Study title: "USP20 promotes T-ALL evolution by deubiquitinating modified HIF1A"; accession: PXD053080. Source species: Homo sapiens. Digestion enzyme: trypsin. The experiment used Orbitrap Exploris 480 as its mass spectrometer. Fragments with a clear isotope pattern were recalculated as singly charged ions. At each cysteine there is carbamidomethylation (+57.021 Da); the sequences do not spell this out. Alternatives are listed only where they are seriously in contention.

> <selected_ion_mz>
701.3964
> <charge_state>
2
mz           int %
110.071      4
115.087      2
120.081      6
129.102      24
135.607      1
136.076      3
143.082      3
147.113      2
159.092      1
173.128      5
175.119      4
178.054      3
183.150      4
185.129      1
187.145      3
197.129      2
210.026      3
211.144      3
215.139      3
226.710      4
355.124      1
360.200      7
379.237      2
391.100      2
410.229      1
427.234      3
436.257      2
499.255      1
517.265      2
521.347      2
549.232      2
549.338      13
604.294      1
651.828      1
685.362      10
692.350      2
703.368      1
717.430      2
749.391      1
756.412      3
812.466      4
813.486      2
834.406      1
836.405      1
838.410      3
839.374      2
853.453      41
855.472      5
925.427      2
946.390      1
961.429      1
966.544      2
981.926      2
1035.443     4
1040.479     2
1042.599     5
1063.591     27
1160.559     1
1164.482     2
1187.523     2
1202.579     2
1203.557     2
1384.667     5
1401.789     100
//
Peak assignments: 175.119: y1 +R; 360.200: y3 +GQ; 685.362: y6 +PLD; 756.412: y7 +A; 853.453: y8 +P; 427.234: y8^2; 966.544: y9 +L; 1063.591: y10 +P; 436.257: b4; 549.338: b5 +L; 717.430: b7 +PA; 1042.599: b10 +PLD; 521.347: a5; 1401.789: precursor; 379.237: internal-PLPA
Proposed peptide: (-17.03)-QVKPLPAPLDGQR
Match confidence: confident, 99%
PTMs: cyclisation to pyroglutamate on the N-terminus | Theoretical neutral mass: 1400.7776 Da | Intensity explained: 62% | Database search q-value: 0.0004 | Protein match: U4/U6 small nuclear ribonucleoprotein Prp31 (PRPF31, Q8WWY3) | Species: Homo sapiens